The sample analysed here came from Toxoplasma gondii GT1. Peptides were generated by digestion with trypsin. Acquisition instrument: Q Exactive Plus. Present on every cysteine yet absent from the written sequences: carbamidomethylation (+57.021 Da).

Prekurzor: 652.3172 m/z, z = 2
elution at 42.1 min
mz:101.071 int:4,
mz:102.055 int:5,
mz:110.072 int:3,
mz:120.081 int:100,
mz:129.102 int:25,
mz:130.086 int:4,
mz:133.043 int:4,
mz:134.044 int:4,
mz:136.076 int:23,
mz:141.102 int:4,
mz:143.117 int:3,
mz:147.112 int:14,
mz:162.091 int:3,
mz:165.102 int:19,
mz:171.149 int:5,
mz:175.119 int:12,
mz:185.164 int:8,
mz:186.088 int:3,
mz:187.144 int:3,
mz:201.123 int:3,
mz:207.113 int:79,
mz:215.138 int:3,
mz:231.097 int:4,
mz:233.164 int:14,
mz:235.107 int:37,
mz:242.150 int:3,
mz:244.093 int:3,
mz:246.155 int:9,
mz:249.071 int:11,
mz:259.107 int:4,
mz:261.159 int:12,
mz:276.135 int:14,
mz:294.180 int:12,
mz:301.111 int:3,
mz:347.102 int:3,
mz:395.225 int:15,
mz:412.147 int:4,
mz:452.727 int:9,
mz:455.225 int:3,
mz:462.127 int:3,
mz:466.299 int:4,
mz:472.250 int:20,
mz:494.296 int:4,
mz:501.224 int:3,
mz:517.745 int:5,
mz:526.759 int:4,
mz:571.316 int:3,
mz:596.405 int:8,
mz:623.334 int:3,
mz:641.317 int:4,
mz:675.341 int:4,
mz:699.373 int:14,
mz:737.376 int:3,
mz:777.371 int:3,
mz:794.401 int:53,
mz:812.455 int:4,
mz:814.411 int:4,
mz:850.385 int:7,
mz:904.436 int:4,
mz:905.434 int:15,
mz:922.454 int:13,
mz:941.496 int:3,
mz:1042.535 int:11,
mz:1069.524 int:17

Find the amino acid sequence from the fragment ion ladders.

Precursor at m/z 652.3172 and 2+, hence neutral mass 1302.620 Da.

The y ladder begins at 19.018 (water plus a proton) and is read from the C-terminus:
y1 147.112: +128.094 = K
y2 294.180: +147.068 = F
y3 395.225: +101.045 = T
y4 494.296: +99.071 = V
y5 623.334: +129.038 = E
y6 737.376: +114.042 = N
y7 794.401: +57.025 = G
y8 922.454: +128.053 = Q
y9 1069.524: +147.070 = F
Step from the final y ion to the whole peptide (MH+): 234.10 = possibly A + Y, or F + S, or H + P

Combined: <gap 234.10>FQGNEVTFK. These steps give only the mass of each gap.

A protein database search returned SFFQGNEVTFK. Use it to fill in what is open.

Gap 234.10 -> SF (234.100)
Peptide mass: 1302.624 Da (calculated).

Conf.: confident
Explained peaks:
  120.081 immonium F
  207.113 a2
  794.401 y7
  235.107 b2
  129.102 y1-H2O
  1069.524 y9
  905.434 y8-NH3
  395.225 y3
  276.135 int FQ
  147.112 y1
  922.454 y8
  294.180 y2
  452.727 y8-H2O²⁺
  102.055 immonium E
  494.296 y4
  130.086 y1-NH3
  101.071 immonium Q
  526.759 y9-NH3²⁺
  904.436 y8-H2O
  201.123 int VT
  301.111 int GNE
  737.376 y6
  244.093 int NE
  186.088 int QG
  623.334 y5
  777.371 y7-NH3